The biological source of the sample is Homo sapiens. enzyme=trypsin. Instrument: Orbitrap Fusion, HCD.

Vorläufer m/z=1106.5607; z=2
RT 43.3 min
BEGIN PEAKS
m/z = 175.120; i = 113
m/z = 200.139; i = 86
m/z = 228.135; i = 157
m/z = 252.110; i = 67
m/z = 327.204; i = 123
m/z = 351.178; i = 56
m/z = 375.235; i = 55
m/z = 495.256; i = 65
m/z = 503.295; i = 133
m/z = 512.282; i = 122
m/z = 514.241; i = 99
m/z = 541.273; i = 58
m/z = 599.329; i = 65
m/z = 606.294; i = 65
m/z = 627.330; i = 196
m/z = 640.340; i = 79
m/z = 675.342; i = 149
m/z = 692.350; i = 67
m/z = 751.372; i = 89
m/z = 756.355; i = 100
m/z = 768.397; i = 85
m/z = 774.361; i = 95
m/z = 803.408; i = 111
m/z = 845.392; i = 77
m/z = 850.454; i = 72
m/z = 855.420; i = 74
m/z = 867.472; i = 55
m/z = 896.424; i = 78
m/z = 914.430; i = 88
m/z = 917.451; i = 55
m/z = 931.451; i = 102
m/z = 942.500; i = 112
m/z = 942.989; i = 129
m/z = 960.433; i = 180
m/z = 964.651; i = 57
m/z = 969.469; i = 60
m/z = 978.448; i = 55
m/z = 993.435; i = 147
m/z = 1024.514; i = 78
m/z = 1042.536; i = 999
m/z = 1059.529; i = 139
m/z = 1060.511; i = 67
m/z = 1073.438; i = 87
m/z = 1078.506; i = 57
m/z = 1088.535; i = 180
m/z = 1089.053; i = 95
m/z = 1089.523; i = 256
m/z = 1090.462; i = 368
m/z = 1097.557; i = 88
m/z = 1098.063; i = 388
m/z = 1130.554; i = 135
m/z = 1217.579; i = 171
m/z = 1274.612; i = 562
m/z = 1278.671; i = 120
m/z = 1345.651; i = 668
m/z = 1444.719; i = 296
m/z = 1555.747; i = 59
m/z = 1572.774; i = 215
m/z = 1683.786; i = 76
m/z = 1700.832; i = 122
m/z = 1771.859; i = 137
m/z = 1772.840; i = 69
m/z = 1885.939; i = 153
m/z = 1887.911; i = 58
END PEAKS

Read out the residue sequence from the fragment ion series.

The precursor m/z of 1106.5607 at charge 2+ translates to a neutral mass of 2211.107 Da.

Here is the y series, read from the C-terminus and starting from water plus a proton (19.018):
y1 175.120: +156.102 = R
y3 375.235: +200.115 = a gap (could be L/I + S, or T + V, in either order)
y4 503.295: +128.060 = Q
y6 675.342: +172.047 = a gap (could be D + G, in either order)
y7 803.408: +128.066 = Q
y8 931.451: +128.043 = Q
y9 1059.529: +128.078 = Q
y10 1130.554: +71.025 = A
y11 1217.579: +87.025 = S
y12 1274.612: +57.033 = G
y13 1345.651: +71.039 = A
y14 1444.719: +99.068 = V
y15 1572.774: +128.055 = Q
y16 1700.832: +128.058 = Q
y17 1771.859: +71.027 = A
Going from the last y ion to the whole peptide (MH+): 440.26 = a gap, not read here

From the N-terminus, the b series, with one proton (1.007) as its origin:
b2 228.135: +227.128 = a gap (could be A + R, or L/I + N, or Q + V, in either order)
b3 327.204: +99.069 = V
b5 512.282: +185.078 = a gap (could be A + N, or G + Q, in either order)
b6 640.340: +128.058 = Q
b7 768.397: +128.057 = Q
b8 867.472: +99.075 = V

Between the cleavages of b 327.204 and y 1771.859, by the precursor mass: 114.06 = N

Putting the steps together: <227.128>VNAQQVAGSAQQQ<172.047>Q<200.115>R. This is not a full sequence.

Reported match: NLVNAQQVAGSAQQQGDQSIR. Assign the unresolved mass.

227.128: NL, 227.127 by calculation
172.047: GD, 172.048 by calculation
200.115: SI, 200.116 by calculation
The peptide's calculated mass is 2211.099 Da.

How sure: firm, 99%
Peak identities:
175.120 y(1)
200.139 a(2)
228.135 b(2)
327.204 b(3)
375.235 y(3)
495.256 b(5)-NH3
503.295 y(4)
512.282 b(5)
640.340 b(6)
675.342 y(6)
751.372 b(7)-NH3
768.397 b(7)
803.408 y(7)
850.454 b(8)-NH3
867.472 b(8)
914.430 y(8)-NH3
931.451 y(8)
1059.529 y(9)
1097.557 precursor-H2O++
1098.063 precursor-NH3++
1130.554 y(10)
1217.579 y(11)
1274.612 y(12)
1345.651 y(13)
1444.719 y(14)
1555.747 y(15)-NH3
1572.774 y(15)
1683.786 y(16)-NH3
1700.832 y(16)
1771.859 y(17)
1885.939 y(18)